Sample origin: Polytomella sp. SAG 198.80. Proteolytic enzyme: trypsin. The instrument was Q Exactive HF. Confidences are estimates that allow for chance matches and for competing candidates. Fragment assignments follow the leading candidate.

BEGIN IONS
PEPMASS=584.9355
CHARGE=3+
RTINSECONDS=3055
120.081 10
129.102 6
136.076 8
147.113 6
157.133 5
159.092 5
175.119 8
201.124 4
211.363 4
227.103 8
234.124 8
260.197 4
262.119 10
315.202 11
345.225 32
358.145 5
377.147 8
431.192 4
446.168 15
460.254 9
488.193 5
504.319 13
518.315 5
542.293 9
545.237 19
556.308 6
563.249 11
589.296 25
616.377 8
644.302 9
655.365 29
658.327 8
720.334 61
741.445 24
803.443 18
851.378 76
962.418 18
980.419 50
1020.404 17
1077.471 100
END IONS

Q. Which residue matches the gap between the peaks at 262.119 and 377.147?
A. Gap: 115.028 | Match: aspartate (D) | Residue mass: 115.027

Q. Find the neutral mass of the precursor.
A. Neutral mass: 1751.785 Da; formula: (m/z − 1.00728) × 3.

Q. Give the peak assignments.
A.
y1	175.119
y3	345.225
y4	460.254
y5	589.296
y6	720.334
y7	851.378
y8	980.419
y9	1077.471
b2	262.119
b3	377.147
b5	563.249
y8-H2O	962.418
b4-H2O	446.168
b5-H2O	545.237
b6-H2O	658.327
a2	234.124
int PE	227.103
int PEM	358.145
Imm-F	120.081

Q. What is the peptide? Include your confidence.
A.
- NFDSVIPEMMEDGIR | almost certain

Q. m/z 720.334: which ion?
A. The peak at m/z 720.334 comes from y6, that is, the last 6 residues (MEDGIR), charge 1+.

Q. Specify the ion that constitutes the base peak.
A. The peak at m/z 1077.471 is the ion y9, which here means the last 9 residues (PEMMEDGIR), charge 1+.

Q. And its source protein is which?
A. Carboxypeptidase (PPAR00522_LOCUS15731, A0A6U0XED1, Polytomella parva), residues 349 to 363.

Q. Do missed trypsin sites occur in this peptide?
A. None.